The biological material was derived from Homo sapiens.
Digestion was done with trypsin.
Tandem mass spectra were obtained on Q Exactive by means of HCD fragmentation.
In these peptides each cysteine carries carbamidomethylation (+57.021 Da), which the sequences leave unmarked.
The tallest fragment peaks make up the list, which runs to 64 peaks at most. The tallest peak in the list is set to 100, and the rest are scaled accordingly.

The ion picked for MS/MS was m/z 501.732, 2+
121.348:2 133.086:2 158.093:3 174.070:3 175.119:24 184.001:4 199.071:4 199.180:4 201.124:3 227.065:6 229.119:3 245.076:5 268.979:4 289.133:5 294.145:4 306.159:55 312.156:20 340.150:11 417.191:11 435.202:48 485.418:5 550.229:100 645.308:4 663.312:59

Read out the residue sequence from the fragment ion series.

At charge 2+, a precursor m/z of 501.732 gives a neutral mass of 1001.449 Da.

The y ladder begins at 19.018 (water plus a proton) and is read from the C-terminus:
y1 175.119: +156.101 = R
y2 306.159: +131.040 = M
y3 435.202: +129.043 = E
y4 550.229: +115.027 = D
y5 663.312: +113.083 = L/I
The whole peptide (MH+) lies 339.14 above the last y ion, matching residues not identified by this step

Series: b; read from: N-terminus; start: a proton (1.007):
b? 227.065: +226.058 = residues not identified by this step
b? 340.150: +113.085 = L/I

These singly charged ions give only part of the sequence: [226.058]LLDEMR. L = Leu or Ile.

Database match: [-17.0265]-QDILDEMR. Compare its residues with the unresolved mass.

[-17.0265]-QD weighs 226.059, for the gap of 226.058.
The peptide's calculated mass is 1001.449 Da.

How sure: very high, 99%
Peaks accounted for: 175.119 [y1]; 306.159 [y2]; 435.202 [y3]; 550.229 [y4]; 663.312 [y5]; 227.065 [b2]; 340.150 [b3]; 158.093 [y1-NH3]; 289.133 [y2-NH3]; 417.191 [y3-H2O]; 645.308 [y5-H2O]; 199.071 [a2]; 312.156 [a3]; 201.124 [DI-CO internal]; 229.119 [DI internal]; 245.076 [DE internal]